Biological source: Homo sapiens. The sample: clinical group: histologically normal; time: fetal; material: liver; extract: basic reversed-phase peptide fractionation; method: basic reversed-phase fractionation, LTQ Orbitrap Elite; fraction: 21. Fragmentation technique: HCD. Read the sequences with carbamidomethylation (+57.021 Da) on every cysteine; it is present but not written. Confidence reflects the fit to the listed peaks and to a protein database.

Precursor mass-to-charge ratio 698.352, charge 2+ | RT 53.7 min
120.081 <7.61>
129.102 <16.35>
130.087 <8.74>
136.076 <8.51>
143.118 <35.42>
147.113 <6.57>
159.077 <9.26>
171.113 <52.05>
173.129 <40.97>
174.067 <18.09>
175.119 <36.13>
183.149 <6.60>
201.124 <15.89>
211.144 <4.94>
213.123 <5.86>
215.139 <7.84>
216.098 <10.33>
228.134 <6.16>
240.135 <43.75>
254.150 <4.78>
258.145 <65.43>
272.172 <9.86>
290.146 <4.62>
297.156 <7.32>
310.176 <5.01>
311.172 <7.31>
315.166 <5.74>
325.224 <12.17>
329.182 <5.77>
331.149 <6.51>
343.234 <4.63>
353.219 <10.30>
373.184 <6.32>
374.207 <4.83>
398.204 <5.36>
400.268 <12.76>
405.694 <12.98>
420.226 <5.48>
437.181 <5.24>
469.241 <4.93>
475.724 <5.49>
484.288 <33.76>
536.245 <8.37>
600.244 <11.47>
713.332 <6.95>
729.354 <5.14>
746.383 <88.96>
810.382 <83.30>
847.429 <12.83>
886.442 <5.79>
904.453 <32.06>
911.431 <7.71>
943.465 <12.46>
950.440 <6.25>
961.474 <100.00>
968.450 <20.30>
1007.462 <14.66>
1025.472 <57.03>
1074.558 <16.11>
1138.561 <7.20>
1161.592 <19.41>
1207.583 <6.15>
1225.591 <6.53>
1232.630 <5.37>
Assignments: 136.076 imm Y | 143.118 a2 | 159.077 int. AS | 171.113 b2 | 173.129 int. SL-CO | 175.119 y1 | 183.149 int. PL-CO | 201.124 int. SL | 211.144 int. PL | 216.098 int. GGT | 228.134 int. LGG | 240.135 b3-H2O | 258.145 b3 | 290.146 y2 | 315.166 int. SLGG | 329.182 int. ASLG | 353.219 b4-H2O | 373.184 y3-CH4SO | 374.207 int. PLY | 405.694 y6 2+ | 437.181 y3 | 475.724 y8-H2O 2+ | 536.245 y4-CH4SO | 600.244 y4 | 713.332 y5 | 746.383 y6-CH4SO | 810.382 y6 | 847.429 y7-CH4SO | 904.453 y8-CH4SO | 911.431 y7 | 950.440 y8-H2O | 961.474 y9-CH4SO | 968.450 y8 | 1007.462 y9-H2O | 1025.472 y9 | 1074.558 y10-CH4SO | 1138.561 y10 | 1161.592 y11-CH4SO | 1207.583 y11-H2O | 1225.591 y11 | 1232.630 y12-CH4SO
Peptide call: VASLGGTPLYM[Oxidation]DR
Match probability: 0.99
Modifications: oxidation on M11
Elemental formula: C60H98N16O20S
Backbone bonds with an ion: 11 of 12
Protein: Alanine--glyoxylate aminotransferase (AGXT, P21549)
Residues: 185-197
Measured neutral mass: 1394.689 Da